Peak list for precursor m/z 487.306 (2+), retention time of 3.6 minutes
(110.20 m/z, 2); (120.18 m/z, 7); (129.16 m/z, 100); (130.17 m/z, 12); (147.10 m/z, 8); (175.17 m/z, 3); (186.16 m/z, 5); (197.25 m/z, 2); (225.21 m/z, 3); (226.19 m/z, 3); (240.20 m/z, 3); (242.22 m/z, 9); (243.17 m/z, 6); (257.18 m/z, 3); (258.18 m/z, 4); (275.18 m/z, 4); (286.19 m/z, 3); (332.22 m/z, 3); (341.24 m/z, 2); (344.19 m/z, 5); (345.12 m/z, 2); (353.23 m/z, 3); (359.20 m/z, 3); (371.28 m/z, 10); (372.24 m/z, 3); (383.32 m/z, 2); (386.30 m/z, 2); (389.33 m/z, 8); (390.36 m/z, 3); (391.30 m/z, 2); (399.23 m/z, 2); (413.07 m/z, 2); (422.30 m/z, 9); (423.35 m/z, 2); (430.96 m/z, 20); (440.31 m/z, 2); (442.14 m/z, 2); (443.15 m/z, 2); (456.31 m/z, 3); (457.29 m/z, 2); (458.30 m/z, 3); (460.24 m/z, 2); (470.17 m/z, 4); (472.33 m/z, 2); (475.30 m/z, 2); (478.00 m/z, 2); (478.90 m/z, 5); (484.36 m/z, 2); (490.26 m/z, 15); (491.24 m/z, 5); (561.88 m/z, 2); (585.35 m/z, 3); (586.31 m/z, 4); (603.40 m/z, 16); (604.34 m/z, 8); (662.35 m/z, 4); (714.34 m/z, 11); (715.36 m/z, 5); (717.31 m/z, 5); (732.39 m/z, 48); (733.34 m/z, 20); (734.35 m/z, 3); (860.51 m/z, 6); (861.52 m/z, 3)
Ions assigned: 147.10 y1+ | 275.18 y2+ | 332.22 y3+ | 389.33 y4+ | 490.26 y5+ | 603.40 y6+ | 732.39 y7+ | 860.51 y8+ | 430.96 y8++ | 242.22 b2+ | 371.28 b3+ | 484.36 b4+ | 129.16 y1-H2O+ | 257.18 y2-H2O+ | 258.18 y2-NH3+ | 472.33 y5-H2O+ | 586.31 y6-NH3+ | 714.34 y7-H2O+ | 225.21 b2-NH3+ | 353.23 b3-H2O+ | 456.31 a4+ | 390.36 y4+ isotope | 491.24 y5+ isotope | 604.34 y6+ isotope | 733.34 y7+ isotope | 861.52 y8+ isotope
Match: LKEITGGKK
Probability: 99%
Molecular formula: C43H80N12O13 | Monoisotopic mass: 972.5968 Da | Intensity explained: 71% | Precursor neutral mass: 972.597 Da

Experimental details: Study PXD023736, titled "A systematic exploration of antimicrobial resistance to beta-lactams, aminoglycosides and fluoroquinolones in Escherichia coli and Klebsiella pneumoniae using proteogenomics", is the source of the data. Sampled organism(s): Escherichia coli. Protease for the digest: trypsin. MS instrument: Orbitrap Fusion Lumos | fragmentation: HCD. The fragment scans are low resolution (about ±0.5 m/z).